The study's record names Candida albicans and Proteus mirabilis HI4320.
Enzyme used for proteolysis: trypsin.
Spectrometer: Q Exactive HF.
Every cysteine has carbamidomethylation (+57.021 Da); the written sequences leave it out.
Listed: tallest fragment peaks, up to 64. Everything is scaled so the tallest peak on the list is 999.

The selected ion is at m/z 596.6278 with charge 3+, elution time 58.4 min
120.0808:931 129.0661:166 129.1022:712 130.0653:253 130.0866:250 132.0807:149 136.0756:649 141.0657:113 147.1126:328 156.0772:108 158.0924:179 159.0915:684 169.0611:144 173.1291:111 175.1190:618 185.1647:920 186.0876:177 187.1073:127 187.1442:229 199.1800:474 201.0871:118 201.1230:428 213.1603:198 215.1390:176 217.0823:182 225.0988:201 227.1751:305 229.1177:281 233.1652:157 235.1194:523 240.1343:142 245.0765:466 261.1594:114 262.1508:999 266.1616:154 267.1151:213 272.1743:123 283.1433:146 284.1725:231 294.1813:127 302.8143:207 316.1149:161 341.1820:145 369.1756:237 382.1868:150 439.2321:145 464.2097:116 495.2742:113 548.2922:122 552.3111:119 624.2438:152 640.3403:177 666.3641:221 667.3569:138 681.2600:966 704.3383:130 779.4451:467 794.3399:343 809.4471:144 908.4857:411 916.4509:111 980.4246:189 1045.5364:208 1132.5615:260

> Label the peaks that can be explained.
175.12 y1 +R
262.15 y2 +S
464.21 y4 +SD
624.24 y5 +C
681.26 y6 +G
794.34 y7 +I
980.42 y8 +W
186.09 b2 +GQ
548.29 b5 +KPH
169.06 b2-NH3
158.09 a2
382.19 internal PHF
495.27 internal PHFL
120.08 immonium F
159.09 immonium W

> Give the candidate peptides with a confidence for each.
1. GQKPHFLWIGCSDSR | secure
Likely interfering peptide: IVDEAESHELNLTYR/3 at m/z 596.96, with b2 213.16, y3 439.23, y4 552.31, y6 779.45, y7 908.49, y8 1045.54